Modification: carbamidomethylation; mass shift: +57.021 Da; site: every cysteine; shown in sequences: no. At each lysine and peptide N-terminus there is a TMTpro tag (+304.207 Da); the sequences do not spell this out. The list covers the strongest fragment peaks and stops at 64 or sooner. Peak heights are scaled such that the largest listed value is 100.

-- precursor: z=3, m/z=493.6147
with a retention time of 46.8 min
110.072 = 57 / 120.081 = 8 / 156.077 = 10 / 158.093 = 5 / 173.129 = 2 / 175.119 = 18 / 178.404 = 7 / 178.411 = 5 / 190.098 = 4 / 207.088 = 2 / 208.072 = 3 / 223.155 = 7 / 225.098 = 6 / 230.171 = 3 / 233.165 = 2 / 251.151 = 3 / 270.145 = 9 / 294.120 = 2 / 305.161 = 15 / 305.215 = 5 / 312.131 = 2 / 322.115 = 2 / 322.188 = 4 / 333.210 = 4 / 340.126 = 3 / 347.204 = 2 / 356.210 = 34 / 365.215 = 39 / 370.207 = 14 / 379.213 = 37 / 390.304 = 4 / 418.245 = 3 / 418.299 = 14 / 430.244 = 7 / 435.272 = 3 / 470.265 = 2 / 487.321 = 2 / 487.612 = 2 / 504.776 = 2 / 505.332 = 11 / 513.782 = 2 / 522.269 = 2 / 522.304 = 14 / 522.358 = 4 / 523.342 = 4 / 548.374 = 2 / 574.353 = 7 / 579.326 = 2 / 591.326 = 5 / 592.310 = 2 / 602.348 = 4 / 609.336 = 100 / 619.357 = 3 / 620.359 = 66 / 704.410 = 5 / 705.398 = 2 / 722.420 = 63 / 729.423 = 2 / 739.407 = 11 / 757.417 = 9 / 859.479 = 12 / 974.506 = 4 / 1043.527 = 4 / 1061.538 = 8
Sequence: LSN[Deamidated]HISSLFR
Reliability: 99%
Elemental formula: C60[13C]7H108N16[15N]2O19 | Theoretical neutral mass: 1477.8214 Da | Precursor mass error: +0.6 ppm | Matched intensity: 77% | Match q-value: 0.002 | From protein: Glucose-6-phosphate 1-dehydrogenase (G6PD, P11413) | Location: 183-192 | Species: Homo sapiens
Fragment ions: 609.336 (y_5), 620.359 (b_3), 722.420 (y_6), 110.072 (H immonium), 379.213 (b_4^2), 175.119 (y_1), 305.161 (y_2-NH3), 418.299 (b_1), 522.304 (y_4), 370.207 (b_4-H2O^2), 859.479 (y_7), 739.407 (b_4-H2O), 505.332 (b_2), 757.417 (b_4), 1061.538 (y_9), 120.081 (F immonium), 430.244 (y_7^2), 223.155 (int HI-CO), 591.326 (y_5-H2O), 305.215 (tag ion), 704.410 (y_6-H2O), 158.093 (y_1-NH3), 390.304 (a_1), 1043.527 (y_9-H2O), 974.506 (y_8), 602.348 (b_3-H2O), 322.188 (y_2), 435.272 (y_3), 418.245 (y_3-NH3), 251.151 (int HI), 340.126 (int SN[Deamidated]H), 579.326 (b_8^2), 592.310 (y_5-NH3), 729.423 (a_4), 322.115 (int SN[Deamidated]H-H2O), 487.612 (prec-H2O^3), 705.398 (y_6-NH3), 513.782 (b_7-H2O^2), 470.265 (b_6-H2O^2), 522.269 (y_9-H2O^2), 487.321 (b_2-H2O)

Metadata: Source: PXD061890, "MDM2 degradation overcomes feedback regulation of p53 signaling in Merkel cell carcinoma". The sample was obtained from Homo sapiens. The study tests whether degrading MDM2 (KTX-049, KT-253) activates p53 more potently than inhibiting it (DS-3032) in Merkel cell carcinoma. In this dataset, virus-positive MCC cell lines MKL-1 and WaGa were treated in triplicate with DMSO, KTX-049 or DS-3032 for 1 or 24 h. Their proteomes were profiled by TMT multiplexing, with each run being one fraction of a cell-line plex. Digestion: trypsin. The fragmentation method was HCD, and the measurements were made on Orbitrap Fusion Lumos.